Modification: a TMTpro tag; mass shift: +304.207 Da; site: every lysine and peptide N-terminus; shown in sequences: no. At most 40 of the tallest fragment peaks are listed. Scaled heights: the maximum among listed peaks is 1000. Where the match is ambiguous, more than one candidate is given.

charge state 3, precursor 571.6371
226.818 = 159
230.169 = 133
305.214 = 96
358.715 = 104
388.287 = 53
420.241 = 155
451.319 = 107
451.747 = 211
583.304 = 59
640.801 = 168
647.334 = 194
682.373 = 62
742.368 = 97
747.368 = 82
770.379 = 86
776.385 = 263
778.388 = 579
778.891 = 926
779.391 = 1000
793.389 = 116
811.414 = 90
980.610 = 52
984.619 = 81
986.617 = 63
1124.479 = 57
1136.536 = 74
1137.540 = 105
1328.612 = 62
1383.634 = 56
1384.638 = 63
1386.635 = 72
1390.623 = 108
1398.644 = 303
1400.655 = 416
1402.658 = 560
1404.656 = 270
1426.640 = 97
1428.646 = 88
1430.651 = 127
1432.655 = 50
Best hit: DYVEGETAAK plus a sodium ion in place of a proton (+21.982 Da), site not determined
Confidence: 40%
Next best: other (60%)
Precursor neutral mass: 1711.889 Da
What each peak is: 451.319: y1, 451.747: y6^2, 647.334: y9^2, 420.241: b1, 583.304: b2, 682.373: b3, 811.414: b4, 305.214: intact tag

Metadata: Digestion: trypsin. Measurements were performed with Orbitrap Fusion Lumos as the instrument.